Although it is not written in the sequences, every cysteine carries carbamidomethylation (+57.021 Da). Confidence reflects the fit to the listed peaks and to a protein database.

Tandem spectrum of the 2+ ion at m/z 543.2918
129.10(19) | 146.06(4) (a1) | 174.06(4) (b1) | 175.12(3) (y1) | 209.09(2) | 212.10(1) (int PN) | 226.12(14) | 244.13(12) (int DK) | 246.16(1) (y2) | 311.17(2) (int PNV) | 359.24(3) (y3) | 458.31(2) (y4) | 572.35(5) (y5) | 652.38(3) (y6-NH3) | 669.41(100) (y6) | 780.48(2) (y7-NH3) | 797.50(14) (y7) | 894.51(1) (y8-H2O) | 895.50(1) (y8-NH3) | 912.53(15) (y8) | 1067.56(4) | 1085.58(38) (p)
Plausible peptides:
1. [+42.0106]-MDKPNVLAR (99%)
Modified residues: acetylation on the N-terminus
Error: -0.8 ppm
Backbone bonds with an ion: 8 of 8
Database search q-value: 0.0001
Neutral mass: 1084.569 Da
Residues the ladder does not order: none

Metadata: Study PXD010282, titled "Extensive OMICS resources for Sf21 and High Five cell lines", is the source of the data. Organisms in this study: Spodoptera frugiperda and Trichoplusia ni. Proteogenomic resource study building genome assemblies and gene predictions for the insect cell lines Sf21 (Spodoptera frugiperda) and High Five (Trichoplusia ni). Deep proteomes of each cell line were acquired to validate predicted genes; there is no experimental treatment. Conditions of this sample: strain: High Five; material: cells; extract: tryptic peptides, high pH reversed-phase prefractionated; method: MaxQuant Andromeda peak list, HCD FTMS. Digestion enzyme: trypsin. Charge deconvolution was applied to those fragments whose charge was readable.